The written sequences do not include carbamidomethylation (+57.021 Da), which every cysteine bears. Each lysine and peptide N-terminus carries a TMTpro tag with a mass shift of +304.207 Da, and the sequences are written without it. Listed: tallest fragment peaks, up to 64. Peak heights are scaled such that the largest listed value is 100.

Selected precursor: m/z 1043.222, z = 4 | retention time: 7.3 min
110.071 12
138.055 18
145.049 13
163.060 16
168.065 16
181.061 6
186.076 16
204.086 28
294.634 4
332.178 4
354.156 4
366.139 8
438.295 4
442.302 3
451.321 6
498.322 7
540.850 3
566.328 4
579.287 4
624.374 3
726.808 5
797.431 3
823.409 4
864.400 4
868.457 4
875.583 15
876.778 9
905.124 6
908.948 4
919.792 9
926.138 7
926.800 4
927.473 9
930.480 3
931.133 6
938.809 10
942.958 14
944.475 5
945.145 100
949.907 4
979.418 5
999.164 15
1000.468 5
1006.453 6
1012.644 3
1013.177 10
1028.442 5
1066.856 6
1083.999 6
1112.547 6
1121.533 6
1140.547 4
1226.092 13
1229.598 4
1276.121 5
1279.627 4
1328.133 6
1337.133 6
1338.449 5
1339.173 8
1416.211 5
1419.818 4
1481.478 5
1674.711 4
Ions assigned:
| m/z | ion |
|---|---|
| 451.321 | y1 +K |
| 875.583 | y5 |
| 438.295 | y5++ |
| 1012.644 | y6 +H |
| 579.287 | b2 +CN |
| 823.409 | b4 +MI |
| 138.055 | HexNAc fragment |
| 168.065 | HexNAc-2H2O |
| 186.076 | HexNAc-H2O |
| 204.086 | HexNAc |
| 366.139 | HexHexNAc |
| 876.778 | Y0+++ |
| 944.475 | Y1+++ |
| 1416.211 | Y1++ |
| 110.071 | immonium H |
Top candidate: CNMIN[+1540.5285]GTDGDSFHPLITK via the M+1 peak
Certainty: 90%
Runners-up: none in contention
Chemical formula: C159[13C]14H280N28[15N]4O80S2; Backbone bonds with an ion: 5 of 17; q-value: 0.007; Protein match: Lysosome membrane protein 2 (SCARB2, Q14108); Location: 245-262; Measured neutral mass: 4168.859 Da (M+1 peak)

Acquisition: The sample was obtained from Homo sapiens. The sample: run type: fraction series; material: spinal cord tissue; extract: high-pH reversed-phase peptide fraction; fraction: 86. Protease used: trypsin. Setup: Orbitrap Astral, HCD.